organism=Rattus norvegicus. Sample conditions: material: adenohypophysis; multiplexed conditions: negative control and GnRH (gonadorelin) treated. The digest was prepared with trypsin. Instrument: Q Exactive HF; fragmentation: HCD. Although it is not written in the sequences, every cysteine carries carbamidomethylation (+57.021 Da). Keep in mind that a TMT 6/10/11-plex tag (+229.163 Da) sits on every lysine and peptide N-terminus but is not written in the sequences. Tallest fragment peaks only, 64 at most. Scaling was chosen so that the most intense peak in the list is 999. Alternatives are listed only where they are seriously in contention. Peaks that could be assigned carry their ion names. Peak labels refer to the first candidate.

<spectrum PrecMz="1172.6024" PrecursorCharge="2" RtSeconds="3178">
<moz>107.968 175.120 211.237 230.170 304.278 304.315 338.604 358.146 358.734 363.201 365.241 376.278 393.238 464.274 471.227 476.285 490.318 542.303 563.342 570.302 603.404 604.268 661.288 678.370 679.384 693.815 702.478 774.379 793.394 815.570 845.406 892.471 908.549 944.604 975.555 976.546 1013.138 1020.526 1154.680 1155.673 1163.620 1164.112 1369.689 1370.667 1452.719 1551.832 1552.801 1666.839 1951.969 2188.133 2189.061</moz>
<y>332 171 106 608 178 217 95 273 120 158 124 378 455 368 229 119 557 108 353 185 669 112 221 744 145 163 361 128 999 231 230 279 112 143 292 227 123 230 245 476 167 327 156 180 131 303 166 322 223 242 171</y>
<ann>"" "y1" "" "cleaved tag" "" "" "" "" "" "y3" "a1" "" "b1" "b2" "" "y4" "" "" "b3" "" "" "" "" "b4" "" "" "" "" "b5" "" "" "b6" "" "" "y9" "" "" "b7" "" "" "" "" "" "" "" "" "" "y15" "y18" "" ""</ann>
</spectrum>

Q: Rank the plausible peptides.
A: YAVDDVQYADEIASVLTSR, probability 0.99

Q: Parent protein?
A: Xaa-Pro dipeptidase (Pepd, Q5I0D7), residues 121 to 139.

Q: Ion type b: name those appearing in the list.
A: b1, b2, b3, b4, b5, b6 and b7.

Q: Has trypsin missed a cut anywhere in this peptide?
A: Missed sites: 0.

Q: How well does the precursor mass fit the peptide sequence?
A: +4.5 ppm, based on a calculated m/z of 1172.5971.